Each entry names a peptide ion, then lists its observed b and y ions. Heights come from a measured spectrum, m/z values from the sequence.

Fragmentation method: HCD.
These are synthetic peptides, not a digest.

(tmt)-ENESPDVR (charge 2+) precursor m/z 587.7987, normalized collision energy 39
175.119 250 y1
274.187 999 y2
359.213 90 b1
473.256 70 b2
486.267 20 y4
573.299 40 y5
602.298 160 b3
689.330 130 b4
816.385 30 y7
901.410 320 b6

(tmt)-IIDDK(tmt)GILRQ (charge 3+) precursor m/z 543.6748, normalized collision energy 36
147.076 200 y1
343.254 200 b1
456.338 67 b2
472.316 999 y6++
522.329 133 b5++
529.830 932 y7++
550.839 533 b6++
571.365 466 b3
587.343 133 y8++
607.381 533 b7++
643.885 333 y9++
663.924 533 b8++
686.392 400 b4
741.974 67 b9++

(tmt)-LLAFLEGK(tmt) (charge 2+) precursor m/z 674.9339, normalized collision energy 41
343.254 999 b1
376.276 200 y1
433.297 689 y2
456.338 719 b2
527.375 799 b3
562.340 420 y3
674.444 609 b4
675.424 669 y4
787.528 250 b5
822.492 360 y5
893.529 390 y6
916.570 200 b6
973.592 30 b7
1006.613 300 y7